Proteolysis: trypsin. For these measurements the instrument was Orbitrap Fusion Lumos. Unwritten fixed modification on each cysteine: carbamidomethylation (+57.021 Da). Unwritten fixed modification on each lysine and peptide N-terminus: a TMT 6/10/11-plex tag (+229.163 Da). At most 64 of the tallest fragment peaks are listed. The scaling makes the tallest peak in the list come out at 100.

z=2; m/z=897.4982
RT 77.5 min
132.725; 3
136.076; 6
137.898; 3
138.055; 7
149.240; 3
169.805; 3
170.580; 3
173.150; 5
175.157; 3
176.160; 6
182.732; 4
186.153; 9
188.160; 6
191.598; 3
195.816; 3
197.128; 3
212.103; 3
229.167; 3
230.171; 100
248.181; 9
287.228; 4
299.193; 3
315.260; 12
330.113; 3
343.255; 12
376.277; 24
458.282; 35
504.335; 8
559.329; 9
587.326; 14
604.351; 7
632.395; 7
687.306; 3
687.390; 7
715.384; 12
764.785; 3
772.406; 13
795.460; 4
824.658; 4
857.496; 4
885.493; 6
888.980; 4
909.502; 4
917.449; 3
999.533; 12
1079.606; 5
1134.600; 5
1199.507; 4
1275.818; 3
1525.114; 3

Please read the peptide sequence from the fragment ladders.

Precursor (2+) at m/z 897.4982: neutral mass 1792.982 Da.

Stepping through the y ions from the C-terminus, beginning from water plus a proton (19.018):
y1 376.277: +357.259 = K(+229.16)
y2 504.335: +128.058 = Q
y3 632.395: +128.060 = Q
y4 795.460: +163.065 = Y
y5 909.502: +114.042 = N
y7 1079.606: +170.104 = a gap consistent with A + V, or G + L/I
Whole peptide (MH+) minus the last y ion: 714.38 = an open gap

b ladder, starting at 1.007 for a proton, read from the N-terminus:
b1 343.255: +342.248 = L/I with the terminal +229.16
b2 458.282: +115.027 = D
b3 587.326: +129.044 = E
b4 715.384: +128.058 = Q
b5 772.406: +57.022 = G
b6 885.493: +113.087 = L/I
b7 999.533: +114.040 = N

The match is LDEQGLNYQQK (calculated mass 1792.973 Da). The mass differences alone cannot distinguish L from I.

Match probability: 99%
Peaks accounted for: y1 +K = 376.277; y2 +Q = 504.335; y3 +Q = 632.395; y4 +Y = 795.460; y5 +N = 909.502; y7 +GL = 1079.606; b1 +L = 343.255; b2 +D = 458.282; b3 +E = 587.326; b4 +Q = 715.384; b5 +G = 772.406; b6 +L = 885.493; b7 +N = 999.533; a1 = 315.260; a3 = 559.329; a4 = 687.390; a6 = 857.496; prec-NH3 2+ = 888.980; Imm-Y = 136.076; cleaved tag = 230.171